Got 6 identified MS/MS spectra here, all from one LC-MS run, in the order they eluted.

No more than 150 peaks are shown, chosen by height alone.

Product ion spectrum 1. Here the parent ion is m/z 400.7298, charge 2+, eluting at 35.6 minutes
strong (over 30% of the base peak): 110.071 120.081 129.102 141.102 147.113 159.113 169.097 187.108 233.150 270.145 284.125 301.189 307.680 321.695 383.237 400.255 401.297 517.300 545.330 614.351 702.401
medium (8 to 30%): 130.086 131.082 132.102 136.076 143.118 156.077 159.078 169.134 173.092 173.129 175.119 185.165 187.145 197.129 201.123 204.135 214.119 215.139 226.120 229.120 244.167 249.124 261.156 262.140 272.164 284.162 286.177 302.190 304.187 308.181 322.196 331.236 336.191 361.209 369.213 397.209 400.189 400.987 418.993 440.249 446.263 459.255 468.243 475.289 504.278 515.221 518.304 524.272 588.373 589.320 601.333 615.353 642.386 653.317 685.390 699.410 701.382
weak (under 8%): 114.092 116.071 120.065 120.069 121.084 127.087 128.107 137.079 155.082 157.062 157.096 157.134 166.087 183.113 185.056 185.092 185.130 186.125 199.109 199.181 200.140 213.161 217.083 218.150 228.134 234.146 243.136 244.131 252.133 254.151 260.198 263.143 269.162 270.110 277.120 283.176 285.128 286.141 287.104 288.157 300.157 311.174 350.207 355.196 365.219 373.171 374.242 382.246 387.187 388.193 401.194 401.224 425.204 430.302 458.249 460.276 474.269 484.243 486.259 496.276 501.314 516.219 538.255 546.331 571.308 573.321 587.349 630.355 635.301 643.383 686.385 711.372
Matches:
1. VSPADLAK (confidence 99%)
Share of listed intensity explained: 32%
Order not fixed by the main ion series: none
Annotated peaks: 129.10 y1-H2O | 130.09 y1-NH3 | 147.11 y1 | 159.11 a2 | 169.10 b2-H2O | 187.11 b2 | 200.14 y2-H2O | 201.12 y2-NH3 | 218.15 y2 | 284.13 int PAD | 284.16 b3 | 285.13 int PAD 13C | 300.16 int ADL | 307.68 y6²⁺ | 308.18 y6²⁺ 13C | 331.24 y3 | 355.20 b4 | 397.21 int PADL | 446.26 y4 | 468.24 int PADLA | 517.30 y5 | 518.30 y5 13C | 614.35 y6 | 615.35 y6 13C | 701.38 y7

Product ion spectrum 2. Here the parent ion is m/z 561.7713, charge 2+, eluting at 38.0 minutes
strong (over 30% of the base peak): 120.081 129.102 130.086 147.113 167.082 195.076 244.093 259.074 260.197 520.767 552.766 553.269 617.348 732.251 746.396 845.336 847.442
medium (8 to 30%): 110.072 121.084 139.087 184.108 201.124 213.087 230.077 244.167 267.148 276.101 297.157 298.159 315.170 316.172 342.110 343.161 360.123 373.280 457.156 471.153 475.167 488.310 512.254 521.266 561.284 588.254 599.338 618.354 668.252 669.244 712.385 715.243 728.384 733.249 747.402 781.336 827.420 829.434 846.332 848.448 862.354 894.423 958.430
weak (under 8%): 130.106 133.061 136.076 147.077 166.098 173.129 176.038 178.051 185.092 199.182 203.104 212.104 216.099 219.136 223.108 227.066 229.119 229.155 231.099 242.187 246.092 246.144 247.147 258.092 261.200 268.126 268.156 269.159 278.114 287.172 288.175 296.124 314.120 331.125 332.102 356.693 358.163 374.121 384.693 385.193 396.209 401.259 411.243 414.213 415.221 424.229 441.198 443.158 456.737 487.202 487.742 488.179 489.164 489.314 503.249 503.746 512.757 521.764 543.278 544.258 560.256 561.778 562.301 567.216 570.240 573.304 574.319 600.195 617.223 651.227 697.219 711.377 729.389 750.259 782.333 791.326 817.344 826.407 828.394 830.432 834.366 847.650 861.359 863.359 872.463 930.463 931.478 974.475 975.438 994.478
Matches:
1. QM[Oxidation]TEEDILK (confidence 99%)
Share of listed intensity explained: 54%
Order not fixed by the main ion series: none
Annotated peaks: 129.10 y1-H2O | 130.09 y1-NH3 | 130.11 y1-H2O 13C | 147.11 y1 | 201.12 int DI-CO | 203.10 int TE-CO | 212.10 b2-CH4SO | 213.09 int TE-H2O | 229.12 int DI | 231.10 int TE | 242.19 y2-H2O | 258.09 b2-H2O | 259.07 b2-NH3 | 260.20 y2 | 261.20 y2 13C | 276.10 b2 | 358.16 int EDI | 360.12 b3-NH3 | 373.28 y3 | 374.12 int EED | 415.22 y7-H2O²⁺ | 424.23 y7²⁺ | 475.17 int TEED | 487.20 int EEDI | 488.18 b4-H2O | 488.31 y4 | 489.16 b4-NH3 | 489.31 y4 13C | 552.77 precursor-H2O²⁺ | 553.27 precursor-H2O²⁺ 13C | 599.34 y5-H2O | 617.22 b5-H2O | 617.35 y5 | 618.35 y5 13C | 728.38 y6-H2O | 729.39 y6-H2O 13C | 732.25 b6-H2O | 733.25 b6-H2O 13C | 746.40 y6 | 747.40 y6 13C | 750.26 b6 | 829.43 y7-H2O | 830.43 y7-H2O 13C | 845.34 b7-H2O | 846.33 b7-H2O 13C | 847.44 y7 | 848.45 y7 13C | 958.43 b8-H2O | 994.48 y8

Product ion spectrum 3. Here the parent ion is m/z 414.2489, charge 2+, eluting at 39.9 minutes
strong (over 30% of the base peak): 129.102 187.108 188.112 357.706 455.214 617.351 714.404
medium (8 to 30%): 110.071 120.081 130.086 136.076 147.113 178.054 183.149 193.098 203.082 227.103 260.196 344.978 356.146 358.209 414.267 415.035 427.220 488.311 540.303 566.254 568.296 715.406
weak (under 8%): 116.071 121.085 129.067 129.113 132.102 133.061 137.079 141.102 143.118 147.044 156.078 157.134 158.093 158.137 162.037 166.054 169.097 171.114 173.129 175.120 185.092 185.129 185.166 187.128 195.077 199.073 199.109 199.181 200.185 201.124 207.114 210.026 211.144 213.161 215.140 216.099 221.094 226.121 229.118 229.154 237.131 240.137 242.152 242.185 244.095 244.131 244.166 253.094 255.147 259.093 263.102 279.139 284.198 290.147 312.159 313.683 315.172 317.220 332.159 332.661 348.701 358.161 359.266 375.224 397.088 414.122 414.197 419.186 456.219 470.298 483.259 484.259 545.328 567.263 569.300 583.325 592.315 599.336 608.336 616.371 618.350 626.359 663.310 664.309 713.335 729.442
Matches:
1. LPEEVIK (confidence 99%)
Share of listed intensity explained: 47%
Order not fixed by the main ion series: none
Annotated peaks: 129.10 y1-H2O | 130.09 y1-NH3 | 147.11 y1 | 183.15 a2 | 211.14 b2 | 242.19 y2-H2O | 260.20 y2 | 348.70 y6-H2O²⁺ | 356.15 int PEE | 357.71 y6²⁺ | 358.16 int EEV | 358.21 y6²⁺ 13C | 359.27 y3 | 455.21 int PEEV | 456.22 int PEEV 13C | 470.30 y4-H2O | 488.31 y4 | 540.30 a5 | 568.30 b5 | 569.30 b5 13C | 599.34 y5-H2O | 617.35 y5 | 618.35 y5 13C | 714.40 y6 | 715.41 y6 13C

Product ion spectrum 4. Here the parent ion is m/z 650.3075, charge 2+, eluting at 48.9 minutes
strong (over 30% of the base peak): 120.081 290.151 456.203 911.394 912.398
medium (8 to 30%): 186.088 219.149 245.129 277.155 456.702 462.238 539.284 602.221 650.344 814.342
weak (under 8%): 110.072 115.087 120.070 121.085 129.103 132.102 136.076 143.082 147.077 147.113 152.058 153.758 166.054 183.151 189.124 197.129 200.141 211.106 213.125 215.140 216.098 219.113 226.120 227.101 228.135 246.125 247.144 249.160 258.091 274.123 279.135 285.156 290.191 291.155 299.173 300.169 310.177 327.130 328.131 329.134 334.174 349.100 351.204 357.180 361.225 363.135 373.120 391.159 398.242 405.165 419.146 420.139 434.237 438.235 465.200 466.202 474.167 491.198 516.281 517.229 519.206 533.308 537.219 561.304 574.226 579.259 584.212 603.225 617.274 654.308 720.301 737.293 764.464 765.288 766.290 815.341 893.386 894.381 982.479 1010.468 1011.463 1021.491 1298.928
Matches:
1. AAFVPC[Carbamidomethyl]DTQYK (confidence 99%)
Share of listed intensity explained: 65%
Order not fixed by the main ion series: none
Annotated peaks: 115.09 a2 | 120.08 imm. F | 121.09 imm. F 13C | 129.10 y1-H2O | 136.08 imm. Y | 143.08 b2 | 147.11 y1 | 197.13 int VP | 219.11 int AF | 219.15 int FV-CO | 247.14 int FV | 258.09 int PC[Carbamidomethyl] | 290.15 b3 | 291.16 b3 13C | 310.18 y2 | 373.12 int PC[Carbamidomethyl]D | 438.24 y3 | 456.20 y7²⁺ | 456.70 y7²⁺ 13C | 474.17 int PC[Carbamidomethyl]DT | 539.28 y4 | 602.22 int PC[Carbamidomethyl]DTQ | 603.23 int PC[Carbamidomethyl]DTQ 13C | 654.31 y5 | 765.29 int PC[Carbamidomethyl]DTQY | 766.29 int PC[Carbamidomethyl]DTQY 13C | 814.34 y6 | 815.34 y6 13C | 893.39 y7-H2O | 894.38 y7-H2O 13C | 911.39 y7 | 912.40 y7 13C | 1010.47 y8 | 1011.46 y8 13C

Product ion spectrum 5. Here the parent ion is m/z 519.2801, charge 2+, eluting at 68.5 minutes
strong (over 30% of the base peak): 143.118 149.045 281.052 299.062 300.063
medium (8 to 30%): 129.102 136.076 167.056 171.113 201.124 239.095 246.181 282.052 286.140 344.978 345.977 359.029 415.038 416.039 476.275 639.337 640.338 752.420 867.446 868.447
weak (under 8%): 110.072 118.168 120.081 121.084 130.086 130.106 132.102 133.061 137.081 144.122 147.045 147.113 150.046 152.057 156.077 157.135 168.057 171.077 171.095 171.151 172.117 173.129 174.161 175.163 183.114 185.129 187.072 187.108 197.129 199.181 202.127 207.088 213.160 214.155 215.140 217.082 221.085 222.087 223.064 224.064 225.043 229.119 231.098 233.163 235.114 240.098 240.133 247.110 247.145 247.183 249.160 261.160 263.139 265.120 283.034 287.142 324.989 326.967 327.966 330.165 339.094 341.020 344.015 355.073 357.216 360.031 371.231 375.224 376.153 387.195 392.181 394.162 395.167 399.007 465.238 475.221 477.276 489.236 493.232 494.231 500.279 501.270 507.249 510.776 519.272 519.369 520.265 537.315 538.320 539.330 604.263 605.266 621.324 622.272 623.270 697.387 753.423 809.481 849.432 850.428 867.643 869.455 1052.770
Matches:
1. GLDIYTEVK (confidence 99%)
Share of listed intensity explained: 33%
Order not fixed by the main ion series: G1-L2
Annotated peaks: 129.10 y1-H2O | 130.09 y1-NH3 | 130.11 y1-H2O 13C | 136.08 imm. Y | 137.08 imm. Y 13C | 143.12 a2 | 144.12 a2 13C | 147.11 y1 | 171.11 b2 | 172.12 b2 13C | 246.18 y2 | 247.18 y2 13C | 286.14 b3 | 287.14 b3 13C | 330.17 int TEV | 357.22 y3-H2O | 375.22 y3 | 376.15 int YTE-H2O | 392.18 int DIY | 394.16 int YTE | 395.17 int YTE 13C | 476.28 y4 | 477.28 y4 13C | 493.23 int DIYT | 494.23 int DIYT 13C | 507.25 int IYTE | 621.32 y5-H2O | 639.34 y5 | 640.34 y5 13C | 752.42 y6 | 753.42 y6 13C | 849.43 y7-H2O | 850.43 y7-H2O 13C | 867.45 y7 | 868.45 y7 13C | 869.46 y7 13C2

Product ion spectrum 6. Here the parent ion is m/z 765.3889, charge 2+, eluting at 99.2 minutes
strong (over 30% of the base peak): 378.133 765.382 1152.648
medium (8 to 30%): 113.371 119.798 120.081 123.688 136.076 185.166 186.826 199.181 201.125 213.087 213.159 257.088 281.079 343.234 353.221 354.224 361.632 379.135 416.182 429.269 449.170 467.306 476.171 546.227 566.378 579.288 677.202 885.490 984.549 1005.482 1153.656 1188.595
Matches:
1. KGFIGPGIDVPAPDM[Oxidation] (confidence 90%)
Share of listed intensity explained: 51%
Order not fixed by the main ion series: K1-D9, D14-M15
Annotated peaks: 120.08 imm. F | 213.09 int PD | 281.08 y2 | 378.13 y3 | 379.14 y3 13C | 449.17 y4 | 546.23 y5 | 765.38 precursor²⁺ | 885.49 b9 | 984.55 b10 | 1152.65 b12 | 1153.66 b12 13C

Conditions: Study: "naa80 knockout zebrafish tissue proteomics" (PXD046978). The sample under study is from Danio rerio. Zebrafish carrying CRISPR knockout alleles of naa80, the actin N-terminal acetyltransferase, were used to test whether Naa80 acetylates actins in vivo. Skeletal muscle, heart and gut from wild-type, heterozygous and homozygous (two allele) adult fish were analysed by shotgun proteomics to read actin N-terminal acetylation status. Tissue lysis in NP-40 buffer, reduction/alkylation, protein aggregation capture on magnetic beads, trypsin/LysC digestion, C18 desalting; nanoLC 50 cm C18, 195 min gradient, Orbitrap Exploris 480 DDA Top15 HCD. The sample: material: gut; genotype: wild type. Protein digestion was performed with trypsin. Note that the data were acquired on Orbitrap Exploris 480 with HCD fragmentation.